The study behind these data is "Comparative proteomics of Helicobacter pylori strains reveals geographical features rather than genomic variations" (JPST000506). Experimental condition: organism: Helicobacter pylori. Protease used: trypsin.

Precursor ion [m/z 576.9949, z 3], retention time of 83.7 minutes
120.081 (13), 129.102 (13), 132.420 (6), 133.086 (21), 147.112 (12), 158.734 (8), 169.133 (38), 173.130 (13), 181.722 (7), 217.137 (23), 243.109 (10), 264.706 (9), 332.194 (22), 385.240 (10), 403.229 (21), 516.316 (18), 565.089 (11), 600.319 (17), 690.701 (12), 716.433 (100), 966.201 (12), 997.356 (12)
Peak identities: 147.112 is y1 +K, 332.194 is y3 +GQ, 403.229 is y4 +A, 516.316 is y5 +I, 716.433 is y7 +SL, 600.319 is b5, 129.102 is y1-H2O, 217.137 is a2, 243.109 is internal QN, 385.240 is internal SLIA
Best hit: IMQNIAQTISLIAGQK (probable, 90%)
Mods: none
Chemical formula: C75H133N21O23S
Calculated mass: 1727.9604 Da
Share of listed intensity explained: 60%
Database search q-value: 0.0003
Species: Helicobacter pylori
Stretches of unproven order: I1-I5, A6-I9, S10-L11, G14-Q15